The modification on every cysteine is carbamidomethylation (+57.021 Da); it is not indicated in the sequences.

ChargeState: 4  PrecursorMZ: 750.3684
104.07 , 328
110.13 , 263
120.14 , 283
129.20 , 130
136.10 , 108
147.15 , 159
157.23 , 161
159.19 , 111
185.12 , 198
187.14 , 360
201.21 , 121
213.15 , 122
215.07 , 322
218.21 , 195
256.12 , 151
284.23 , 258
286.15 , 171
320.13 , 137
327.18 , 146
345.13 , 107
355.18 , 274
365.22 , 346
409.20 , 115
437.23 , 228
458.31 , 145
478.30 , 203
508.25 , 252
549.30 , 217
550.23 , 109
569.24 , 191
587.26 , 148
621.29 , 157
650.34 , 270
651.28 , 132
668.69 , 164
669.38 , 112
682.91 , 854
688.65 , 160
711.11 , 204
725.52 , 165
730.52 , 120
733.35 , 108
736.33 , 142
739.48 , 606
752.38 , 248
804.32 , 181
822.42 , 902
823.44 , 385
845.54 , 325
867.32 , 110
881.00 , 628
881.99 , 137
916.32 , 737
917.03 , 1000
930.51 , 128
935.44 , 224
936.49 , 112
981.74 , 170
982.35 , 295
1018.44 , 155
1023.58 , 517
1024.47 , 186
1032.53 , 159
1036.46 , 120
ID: GELHAIDMDMNHIPDAAMTIATTALFAK
Estimated confidence: confident
Theoretical neutral mass: 2997.4398 Da; Intensity explained: 61%; Cleavages seen: 20 of 27; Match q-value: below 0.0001; Neutral mass: 2997.444 Da
Ions assigned: 104.07 -> immonium M; 110.13 -> immonium H; 120.14 -> immonium F; 147.15 -> y1; 187.14 -> b2; 218.21 -> y2; 365.22 -> y3; 409.20 -> a4; 437.23 -> b4; 478.30 -> y4; 508.25 -> b5; 549.30 -> y5; 621.29 -> b6; 650.34 -> y6; 651.28 -> y6 13C; 682.91 -> b12^2+; 733.35 -> y7-H2O; 736.33 -> b7; 739.48 -> b13^2+; 822.42 -> y8; 823.44 -> y8 13C; 845.54 -> b15^2+; 867.32 -> b8; 881.00 -> b16^2+; 916.32 -> b17^2+; 935.44 -> y9; 936.49 -> y9 13C; 982.35 -> b9 or b18^2+; 1023.58 -> b19-H2O^2+; 1032.53 -> b19^2+; 1036.46 -> y10

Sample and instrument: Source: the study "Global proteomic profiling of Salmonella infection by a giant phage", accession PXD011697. Sample source (organism): Salmonella phage SPN3US. Experimental condition: material: cells; medium: M9CA medium with glucose. Cleaved with trypsin. Measured on Orbitrap Fusion Lumos. Fragments were measured at unit resolution, so match them within 0.5 m/z.